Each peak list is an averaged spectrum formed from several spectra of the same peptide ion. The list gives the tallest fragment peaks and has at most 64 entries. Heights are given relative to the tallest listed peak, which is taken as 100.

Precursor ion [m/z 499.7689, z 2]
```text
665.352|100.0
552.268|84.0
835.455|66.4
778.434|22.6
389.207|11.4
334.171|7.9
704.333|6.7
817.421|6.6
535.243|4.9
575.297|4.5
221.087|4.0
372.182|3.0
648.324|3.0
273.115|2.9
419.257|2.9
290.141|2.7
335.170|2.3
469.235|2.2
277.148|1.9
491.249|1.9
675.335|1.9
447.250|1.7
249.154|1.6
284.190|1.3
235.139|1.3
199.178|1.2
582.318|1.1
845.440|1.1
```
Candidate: YGIIYVDR
How sure: 99%
Modified residues: none
Order not fixed by the main ion series: D7-R8
Peak labels: 221.09 [b_2] | 249.15 [internal IY-CO] | 273.12 [y_2-NH3] | 277.15 [internal IY] | 284.19 [internal GII] | 290.14 [y_2] | 334.17 [b_3] | 335.17 [b_3 isotope] | 372.18 [y_3-NH3] | 389.21 [y_3] | 419.26 [a_4] | 447.25 [b_4] | 491.25 [precursor-NH3++] | 535.24 [y_4-NH3] | 552.27 [y_4] | 648.32 [y_5-NH3] | 665.35 [y_5] | 778.43 [y_6] | 835.46 [y_7]

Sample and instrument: Material from Zea mays was analysed. Fragmentation technique: CID.